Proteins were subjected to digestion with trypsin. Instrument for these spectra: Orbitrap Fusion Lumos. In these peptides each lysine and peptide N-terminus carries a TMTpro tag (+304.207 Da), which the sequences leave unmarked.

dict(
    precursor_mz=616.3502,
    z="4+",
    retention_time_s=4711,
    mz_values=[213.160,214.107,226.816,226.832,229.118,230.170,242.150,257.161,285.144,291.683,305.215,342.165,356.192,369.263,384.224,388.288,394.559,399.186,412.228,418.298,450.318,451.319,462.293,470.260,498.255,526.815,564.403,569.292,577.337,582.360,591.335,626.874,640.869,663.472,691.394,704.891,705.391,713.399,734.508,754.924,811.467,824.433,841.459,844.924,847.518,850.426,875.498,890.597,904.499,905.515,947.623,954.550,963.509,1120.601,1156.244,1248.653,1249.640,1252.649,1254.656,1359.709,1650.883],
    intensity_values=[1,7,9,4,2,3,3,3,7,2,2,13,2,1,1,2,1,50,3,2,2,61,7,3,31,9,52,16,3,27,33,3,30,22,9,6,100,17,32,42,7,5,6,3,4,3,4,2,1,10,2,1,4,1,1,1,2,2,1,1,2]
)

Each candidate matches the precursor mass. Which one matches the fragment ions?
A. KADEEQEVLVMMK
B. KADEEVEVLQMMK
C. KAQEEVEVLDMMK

Option B: KADEEVEVLQMMK. A count of matched b and y ions gives 10 for A, 15 for B and 6 for C.

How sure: high, 99%
Fragment matches: 213.160 (int VL); 229.118 (int EV); 242.150 (int LQ); 291.683 (y2 2+); 305.215 (tag ion); 369.263 (b1 2+); 451.319 (y1); 462.293 (b3 2+); 470.260 (int EVLQ); 526.815 (b4 2+); 582.360 (y2); 591.335 (b5 2+); 640.869 (b6 2+); 705.391 (b7 2+); 713.399 (y3); 754.924 (b8 2+); 811.467 (b9 2+); 824.433 (y4-NH3); 841.459 (y4); 875.498 (b10 2+); 954.550 (y5)